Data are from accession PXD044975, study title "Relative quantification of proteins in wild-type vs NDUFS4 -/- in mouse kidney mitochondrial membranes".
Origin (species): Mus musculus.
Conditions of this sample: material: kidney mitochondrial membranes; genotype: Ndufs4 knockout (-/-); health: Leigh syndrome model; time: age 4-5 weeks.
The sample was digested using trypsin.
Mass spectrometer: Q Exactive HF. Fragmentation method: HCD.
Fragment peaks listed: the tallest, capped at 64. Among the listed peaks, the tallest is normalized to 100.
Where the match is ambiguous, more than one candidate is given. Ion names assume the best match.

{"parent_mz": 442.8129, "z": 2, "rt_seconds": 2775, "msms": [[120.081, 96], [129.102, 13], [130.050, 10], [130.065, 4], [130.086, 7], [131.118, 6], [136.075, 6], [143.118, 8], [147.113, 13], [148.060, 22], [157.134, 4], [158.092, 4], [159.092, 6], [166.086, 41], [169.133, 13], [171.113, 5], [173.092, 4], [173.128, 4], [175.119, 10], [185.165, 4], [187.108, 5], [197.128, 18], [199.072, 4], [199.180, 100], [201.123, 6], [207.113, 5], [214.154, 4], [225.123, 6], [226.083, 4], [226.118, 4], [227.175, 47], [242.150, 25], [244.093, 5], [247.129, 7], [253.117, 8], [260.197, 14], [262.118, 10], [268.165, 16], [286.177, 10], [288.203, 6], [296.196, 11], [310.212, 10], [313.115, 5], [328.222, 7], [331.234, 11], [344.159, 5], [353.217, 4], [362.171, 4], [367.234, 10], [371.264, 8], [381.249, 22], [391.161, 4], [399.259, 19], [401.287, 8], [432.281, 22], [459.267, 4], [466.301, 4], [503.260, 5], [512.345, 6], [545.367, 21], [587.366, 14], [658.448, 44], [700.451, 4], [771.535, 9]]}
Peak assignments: 147.113: y1 +K; 260.197: y2 +I; 331.234: y3 +A; 432.281: y4 +T; 545.367: y5 +L; 658.448: y6 +I; 771.535: y7 +L; 227.175: b2 +LL; 129.102: y1-18; 130.086: y1-17; 199.180: a2; 268.165: int. LTA-18; 286.177: int. LTA; 310.212: int. ILT-18; 328.222: int. ILT; 399.259: int. ILTA
Shortlist:
1) LLILTAIK: 0.99
PTMs: none; Chemical formula: C43H81N9O10; Intensity explained: 43%; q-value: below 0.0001; Measured neutral mass: 883.611 Da; Residues the ladder does not order: none